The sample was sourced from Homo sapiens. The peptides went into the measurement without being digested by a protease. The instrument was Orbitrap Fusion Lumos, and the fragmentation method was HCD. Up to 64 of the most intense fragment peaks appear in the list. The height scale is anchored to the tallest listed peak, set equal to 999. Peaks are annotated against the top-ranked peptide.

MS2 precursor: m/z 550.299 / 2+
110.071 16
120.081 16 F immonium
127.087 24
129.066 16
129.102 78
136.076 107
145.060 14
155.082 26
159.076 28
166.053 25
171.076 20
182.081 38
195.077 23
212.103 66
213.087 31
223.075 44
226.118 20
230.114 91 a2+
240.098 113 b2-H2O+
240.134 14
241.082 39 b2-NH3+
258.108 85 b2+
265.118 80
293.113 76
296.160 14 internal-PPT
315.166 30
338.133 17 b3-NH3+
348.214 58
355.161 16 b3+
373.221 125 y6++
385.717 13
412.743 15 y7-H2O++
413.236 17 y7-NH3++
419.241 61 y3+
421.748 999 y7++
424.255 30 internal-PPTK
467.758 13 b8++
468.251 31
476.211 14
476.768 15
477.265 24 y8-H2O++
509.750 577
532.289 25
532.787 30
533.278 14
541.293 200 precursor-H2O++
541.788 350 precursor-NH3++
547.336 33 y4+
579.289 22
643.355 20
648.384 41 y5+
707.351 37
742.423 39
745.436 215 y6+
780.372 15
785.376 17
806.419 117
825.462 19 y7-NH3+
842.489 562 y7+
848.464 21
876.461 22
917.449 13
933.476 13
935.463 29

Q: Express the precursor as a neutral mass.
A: (m/z − 1.00728) × 2 = 1098.583 Da.

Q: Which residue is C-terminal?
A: It is phenylalanine (F).

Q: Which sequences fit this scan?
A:
1. QEPPTKPRF (99%)

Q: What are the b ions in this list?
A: b2, b3 and b8.

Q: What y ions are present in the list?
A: y3, y4, y5, y6 and y7.

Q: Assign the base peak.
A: Peak at m/z 421.748, assigned y7++: the last 7 residues (PPTKPRF), charge 2+.

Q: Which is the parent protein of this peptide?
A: Histone deacetylase 4 (HDAC4, P56524), residues 644 to 652.